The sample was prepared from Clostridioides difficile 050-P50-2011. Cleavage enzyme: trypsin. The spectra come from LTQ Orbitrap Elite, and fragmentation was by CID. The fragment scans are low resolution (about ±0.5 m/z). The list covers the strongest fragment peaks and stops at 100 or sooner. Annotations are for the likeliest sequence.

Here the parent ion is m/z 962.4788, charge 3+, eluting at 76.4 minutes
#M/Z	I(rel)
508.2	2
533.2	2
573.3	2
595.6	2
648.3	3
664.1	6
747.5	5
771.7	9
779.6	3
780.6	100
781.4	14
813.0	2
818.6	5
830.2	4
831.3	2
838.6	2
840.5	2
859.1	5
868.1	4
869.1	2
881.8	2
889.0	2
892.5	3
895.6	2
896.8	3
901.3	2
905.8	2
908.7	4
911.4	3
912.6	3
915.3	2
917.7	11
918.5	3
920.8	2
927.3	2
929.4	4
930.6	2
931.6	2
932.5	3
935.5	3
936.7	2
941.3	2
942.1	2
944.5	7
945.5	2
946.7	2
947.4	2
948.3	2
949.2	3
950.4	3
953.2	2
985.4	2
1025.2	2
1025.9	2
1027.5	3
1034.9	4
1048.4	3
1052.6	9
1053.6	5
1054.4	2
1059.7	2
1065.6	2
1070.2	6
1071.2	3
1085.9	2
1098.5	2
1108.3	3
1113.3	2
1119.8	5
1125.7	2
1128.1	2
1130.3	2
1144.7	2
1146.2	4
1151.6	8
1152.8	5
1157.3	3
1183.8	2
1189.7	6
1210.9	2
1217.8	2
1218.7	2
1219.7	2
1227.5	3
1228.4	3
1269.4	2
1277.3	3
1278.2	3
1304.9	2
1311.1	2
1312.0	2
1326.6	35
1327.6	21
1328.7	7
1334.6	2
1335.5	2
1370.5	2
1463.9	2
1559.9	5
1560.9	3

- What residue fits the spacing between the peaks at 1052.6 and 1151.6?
  The distance between the peaks is 99.0, which fits the residue mass of valine (V), 99.1.

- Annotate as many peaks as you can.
  y6 648.3 | y7 +V 747.5 | y8 +A 818.6 | y10 +SF 1052.6 | y11 +V 1151.6 | y15 1559.9 | y15++ 780.6 | y16++ +V 830.2 | y21++ 1146.2 | b11 1227.5 | b12 +V 1326.6 | b16++ 868.1 | b17++ +V 917.7 | b20++ +SFA 1070.2 | b21++ +V 1119.8 | b24++ +DTV 1277.3 | y15-H2O++ 771.7 | y10 isotope 1053.6 | y11 isotope 1152.8 | b12 isotope 1327.6 | y15 isotope 1560.9

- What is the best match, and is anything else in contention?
  DSM(ox)SGTFKDIEVPPTLVSFAVDTVDAK
Certainty: firm, 99%

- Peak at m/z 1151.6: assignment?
  The peak at m/z 1151.6 is the ion y11, which here means the last 11 residues (VSFAVDTVDAK), charge 1+.

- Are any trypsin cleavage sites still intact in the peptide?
  Cleavage did not occur after K8; the total is 1.

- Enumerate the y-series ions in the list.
  y6, y7, y8, y10, y11, y15, y16 and y21.

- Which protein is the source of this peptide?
  Phosphoribosylformylglycinamidine synthase (purL, A0AAX3H3P0), residues 797 to 823; number of other genes with the same peptide: 2.